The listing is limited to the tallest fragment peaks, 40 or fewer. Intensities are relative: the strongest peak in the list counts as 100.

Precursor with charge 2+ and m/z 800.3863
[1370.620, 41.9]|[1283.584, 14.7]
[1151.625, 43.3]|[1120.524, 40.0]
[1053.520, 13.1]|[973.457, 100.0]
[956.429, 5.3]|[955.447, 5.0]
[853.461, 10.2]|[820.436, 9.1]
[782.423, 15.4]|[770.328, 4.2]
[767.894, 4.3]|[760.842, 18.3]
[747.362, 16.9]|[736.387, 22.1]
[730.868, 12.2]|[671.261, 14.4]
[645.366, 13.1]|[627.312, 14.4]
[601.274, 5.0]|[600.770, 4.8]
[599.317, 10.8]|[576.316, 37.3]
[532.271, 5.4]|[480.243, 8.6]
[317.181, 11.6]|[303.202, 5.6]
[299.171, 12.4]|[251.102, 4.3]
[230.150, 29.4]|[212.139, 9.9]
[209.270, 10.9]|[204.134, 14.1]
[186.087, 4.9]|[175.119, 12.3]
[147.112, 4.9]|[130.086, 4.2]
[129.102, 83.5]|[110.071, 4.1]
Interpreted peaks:
973.457 y9
129.102 y1-H2O
1370.620 y12
1120.524 y10
230.150 b2
747.362 y7
1283.584 y11
627.312 b5
671.261 internal-PESQND
204.134 y2
299.171 b3-H2O
317.181 b3
599.317 a5
212.139 b2-H2O
480.243 b4
303.202 y3
532.271 y5
956.429 y9-NH3
955.447 y9-H2O
147.112 y1
251.102 internal-SY
130.086 y1-NH3
Assignment: TKSYFPESQNDVGK 99%
PTMs: none
Chemical formula: C70H106N18O25
Precursor error: +0.2 ppm
Backbone bonds with an ion: 9 of 13
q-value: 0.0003
Source protein: Ankyrin-3 (ANK3, Q12955)
Organism: Homo sapiens
Order not shown by the fragments: T1-K2, P6-E7, S8-Q9, N10-D11

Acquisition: The origin of the sample is Homo sapiens. For digestion, trypsin was used. MS/MS on Q Exactive, fragmentation by HCD.